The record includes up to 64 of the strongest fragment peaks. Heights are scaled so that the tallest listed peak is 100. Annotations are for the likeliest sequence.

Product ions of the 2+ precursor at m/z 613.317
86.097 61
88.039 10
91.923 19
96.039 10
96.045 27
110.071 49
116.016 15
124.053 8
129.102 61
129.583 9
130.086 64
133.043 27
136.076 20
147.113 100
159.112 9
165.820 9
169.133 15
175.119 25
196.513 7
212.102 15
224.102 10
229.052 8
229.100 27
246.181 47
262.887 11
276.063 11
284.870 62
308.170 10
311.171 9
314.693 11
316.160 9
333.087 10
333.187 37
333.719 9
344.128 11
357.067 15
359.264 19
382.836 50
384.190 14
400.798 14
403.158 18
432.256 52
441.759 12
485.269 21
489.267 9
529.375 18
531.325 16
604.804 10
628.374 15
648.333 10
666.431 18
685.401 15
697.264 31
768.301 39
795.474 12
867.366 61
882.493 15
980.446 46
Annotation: 147.113 is y1 +K, 246.181 is y2 +V, 359.264 is y3 +I, 529.375 is y5 +AV, 666.431 is y6 +H, 333.719 is y6^2, 795.474 is y7 +E, 882.493 is y8 +S, 441.759 is y8^2, 485.269 is y9^2 +S, 344.128 is b3 +C[+39.9949]LS, 697.264 is b6 +SEH, 768.301 is b7 +A, 867.366 is b8 +V, 980.446 is b9 +I, 129.102 is y1-H2O, 130.086 is y1-NH3, 116.016 is a1, 229.100 is a2, 604.804 is parent-NH3^2, 308.170 is int HAV, 86.097 is Imm-L/I, 110.071 is Imm-H
Potential peptides:
#1 C[+39.9949]LSSEHAVIVK 75%

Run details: Species: Homo sapiens. Sample details: material: cell line lysate, R-catcher-enriched proteins; treatment: R-catcher pull-down (N-terminal arginylation binder); extract: whole-protein tryptic digest, high-pH RPLC fractionated; fraction: high-pH fraction 09. Digested with trypsin. Peptides were fragmented with HCD and the spectra were recorded on Q Exactive.